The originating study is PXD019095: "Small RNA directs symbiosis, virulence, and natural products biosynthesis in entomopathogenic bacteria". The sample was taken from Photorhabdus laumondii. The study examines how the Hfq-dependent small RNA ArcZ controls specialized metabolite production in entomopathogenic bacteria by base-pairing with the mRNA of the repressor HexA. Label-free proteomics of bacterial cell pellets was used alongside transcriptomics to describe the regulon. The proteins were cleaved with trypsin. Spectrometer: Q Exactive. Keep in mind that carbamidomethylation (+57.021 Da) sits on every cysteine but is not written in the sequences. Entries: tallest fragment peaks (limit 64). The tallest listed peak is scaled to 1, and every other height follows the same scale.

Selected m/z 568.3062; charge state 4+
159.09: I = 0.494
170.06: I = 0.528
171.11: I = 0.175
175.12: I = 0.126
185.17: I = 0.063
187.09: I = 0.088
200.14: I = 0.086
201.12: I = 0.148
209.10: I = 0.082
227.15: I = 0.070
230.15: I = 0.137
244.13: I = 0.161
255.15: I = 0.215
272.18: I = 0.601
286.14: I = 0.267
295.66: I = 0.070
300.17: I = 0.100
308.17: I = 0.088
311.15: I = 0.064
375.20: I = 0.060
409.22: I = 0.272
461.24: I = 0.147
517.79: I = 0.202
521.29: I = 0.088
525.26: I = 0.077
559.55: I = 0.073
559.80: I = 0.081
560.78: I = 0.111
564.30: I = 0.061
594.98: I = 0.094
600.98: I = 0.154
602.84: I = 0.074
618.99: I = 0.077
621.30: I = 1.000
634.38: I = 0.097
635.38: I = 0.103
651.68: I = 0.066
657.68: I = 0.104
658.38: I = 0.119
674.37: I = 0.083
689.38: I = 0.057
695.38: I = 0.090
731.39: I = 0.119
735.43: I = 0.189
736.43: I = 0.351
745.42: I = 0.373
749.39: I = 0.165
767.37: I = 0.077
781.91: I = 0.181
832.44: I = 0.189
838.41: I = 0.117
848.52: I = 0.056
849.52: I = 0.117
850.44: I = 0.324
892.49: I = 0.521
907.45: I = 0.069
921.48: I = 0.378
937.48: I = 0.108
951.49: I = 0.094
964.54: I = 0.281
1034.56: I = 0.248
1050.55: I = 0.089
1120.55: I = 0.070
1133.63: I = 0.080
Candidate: WIVAHTTGAEAVLATKPDYAR (prob. 99%)
Modifications: none
Formula: C103H160N28O30
Theoretical neutral mass: 2269.1855 Da
Share of listed intensity explained: 50%
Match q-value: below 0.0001
Species: Photorhabdus laumondii
Peak identities:
immonium W: 159.09
y1: 175.12
internal-AH: 209.10
internal-TK: 230.15
a2: 272.18
b2: 300.17
internal-VAH: 308.17
y5++: 311.15
y6++: 375.20
y3: 409.22
y8++: 461.24
y9++: 517.79
y17+++: 600.98
y11++: 602.84
y5: 621.30
y19+++: 657.68
y20+++: 695.38
y14++: 731.39
y6: 749.39
y15++: 781.91
y16++: 832.44
y7: 850.44
y8: 921.48
y9: 1034.56
y10: 1133.63
Apparently also in the isolation window: GLDITITTTAK/2 at m/z 567.32, with b2 171.11, b3 286.14, y5 521.29, y6 634.38, y7 735.43, y8 848.52